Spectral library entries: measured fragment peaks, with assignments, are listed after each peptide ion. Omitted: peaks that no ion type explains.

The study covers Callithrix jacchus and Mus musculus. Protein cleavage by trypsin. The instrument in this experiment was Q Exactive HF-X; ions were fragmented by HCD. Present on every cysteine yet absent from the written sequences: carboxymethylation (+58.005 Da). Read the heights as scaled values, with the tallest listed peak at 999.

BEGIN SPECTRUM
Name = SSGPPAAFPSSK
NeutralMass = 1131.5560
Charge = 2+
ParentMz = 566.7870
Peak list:
x=84.081; height=287; ion=imm(K-NH3) / x=120.081; height=166; ion=imm(F) / x=129.102; height=659; ion=y1-H2O / x=130.087; height=138; ion=y1-NH3 / x=147.076; height=237; ion=a2 / x=147.113; height=276; ion=y1 / x=157.060; height=143; ion=b2-H2O / x=175.071; height=138; ion=b2
x=214.082; height=232; ion=b3-H2O / x=234.145; height=102; ion=y2 / x=402.714; height=138; ion=y8^2+ / x=418.229; height=675; ion=y4 / x=451.241; height=486; ion=y9^2+ / x=636.337; height=178; ion=y6 / x=707.371; height=169; ion=y7 / x=804.423; height=999; ion=y8
x=901.473; height=127; ion=y9
END SPECTRUM
Confidence: firm

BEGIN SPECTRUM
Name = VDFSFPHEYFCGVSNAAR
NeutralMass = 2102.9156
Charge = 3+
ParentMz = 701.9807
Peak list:
x=175.119; height=999; ion=y1 / x=187.108; height=681; ion=a2 / x=215.102; height=704; ion=b2 / x=300.170; height=285; ion=y3-NH3 / x=364.162; height=304; ion=int PHE / x=518.268; height=974; ion=y5 / x=674.364; height=704; ion=y7 / x=706.301; height=352; ion=y12^2+
x=754.830; height=828; ion=y13^2+ / x=835.365; height=615; ion=y8 / x=982.434; height=521; ion=y9 / x=1145.503; height=787; ion=y10 / x=1274.546; height=634; ion=y11 / x=1508.658; height=325; ion=y13
END SPECTRUM
Confidence: firm

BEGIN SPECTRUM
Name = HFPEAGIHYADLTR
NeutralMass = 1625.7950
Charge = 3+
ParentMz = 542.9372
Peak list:
x=120.081; height=191; ion=imm(F) / x=136.075; height=192; ion=imm(Y) / x=175.119; height=180; ion=y1 / x=199.108; height=205; ion=int PE-CO / x=217.134; height=65; ion=int FP-CO / x=227.102; height=278; ion=int PE / x=245.129; height=56; ion=int FP / x=257.139; height=999; ion=a2
x=259.142; height=46; ion=y2-NH3 / x=285.134; height=919; ion=b2 / x=298.140; height=99; ion=int PEA / x=355.162; height=158; ion=int PEAG / x=389.250; height=240; ion=y3 / x=438.223; height=72; ion=y7^2+ / x=468.244; height=64; ion=int PEAGI / x=504.278; height=91; ion=y4
x=558.791; height=51; ion=y10^2+ / x=575.312; height=281; ion=y5 / x=605.305; height=89; ion=int PEAGIH / x=639.288; height=90; ion=b6 / x=671.836; height=85; ion=y12^2+ / x=738.376; height=425; ion=y6 / x=752.373; height=135; ion=b7 / x=875.437; height=358; ion=y7
x=1045.527; height=78; ion=y9 / x=1116.570; height=94; ion=y10 / x=1245.604; height=48; ion=y11
END SPECTRUM
Confidence: firm

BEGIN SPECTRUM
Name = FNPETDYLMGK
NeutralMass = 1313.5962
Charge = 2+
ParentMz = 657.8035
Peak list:
x=102.055; height=360; ion=imm(E) / x=120.081; height=999; ion=imm(F) / x=129.102; height=802; ion=y1-H2O / x=130.086; height=319; ion=y1-NH3 / x=136.076; height=407; ion=imm(Y) / x=147.113; height=729; ion=y1 / x=187.107; height=165; ion=y2-NH3 / x=204.134; height=143; ion=y2
x=245.092; height=169; ion=b2-NH3 / x=262.118; height=246; ion=b2 / x=827.401; height=233; ion=y7 / x=956.443; height=137; ion=y8 / x=1053.501; height=244; ion=y9
END SPECTRUM
Confidence: firm